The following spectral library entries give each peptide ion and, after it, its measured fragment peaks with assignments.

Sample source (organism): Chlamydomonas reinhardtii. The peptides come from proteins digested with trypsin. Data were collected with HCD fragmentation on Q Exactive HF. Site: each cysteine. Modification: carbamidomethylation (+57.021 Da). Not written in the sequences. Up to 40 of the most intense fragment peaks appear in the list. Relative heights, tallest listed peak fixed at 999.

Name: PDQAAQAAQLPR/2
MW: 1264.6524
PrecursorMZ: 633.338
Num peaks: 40
97.376 339
101.071 577 Imm-Q
102.056 140
110.072 586
112.087 335 Imm-R-NH3
115.087 256
116.071 148
120.081 888
129.102 472
133.062 151
136.076 539
147.113 211
155.081 353
158.092 365 y1-NH3
159.092 195
175.119 999 y1
185.092 394 a2
197.128 139
200.103 466
212.104 231
213.087 506 b2
215.139 159
244.093 289
245.124 243
255.144 305 y2-NH3
271.140 340 int. QAA
272.171 326 y2
341.146 500 b3
342.180 205 int. AAQA
392.193 169
406.189 190
412.184 162 b4
584.355 133 y5
655.388 333 y6
783.451 155 y7
854.476 274 y8
925.513 180 y9
926.521 243
1168.567 160
1211.576 127
Match confidence: confident, 99%

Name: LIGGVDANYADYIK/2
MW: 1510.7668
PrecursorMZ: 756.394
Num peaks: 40
110.072 63
129.102 265 y1-H2O
130.086 111 y1-NH3
136.076 267 Imm-Y
147.113 175 y1
171.113 82 int. IG
183.112 44
186.088 64 int. AN
187.072 67 int. DA
199.180 999 a2
214.118 122 int. GGV
227.175 152 b2
228.133 139 int. IGG
233.129 44
240.134 48
249.161 57
250.119 58 int. NY-CO
260.197 75 y2
278.114 47 int. NY
279.097 54 int. DY
286.140 50 int. VDA
299.208 53
301.115 137 int. DAN
329.146 137 int. GGVD
341.219 44 b4
349.152 56 int. ANY
350.133 155 int. YAD
423.256 108 y3
464.179 92 int. DANY
497.201 46
535.215 49
538.288 88 y4
609.324 98 y5
657.351 52
772.389 69 y6
886.431 50 y7
957.461 68 y8
1072.490 56 y9
1138.523 51
1285.598 66 y12
Match confidence: confident, 99%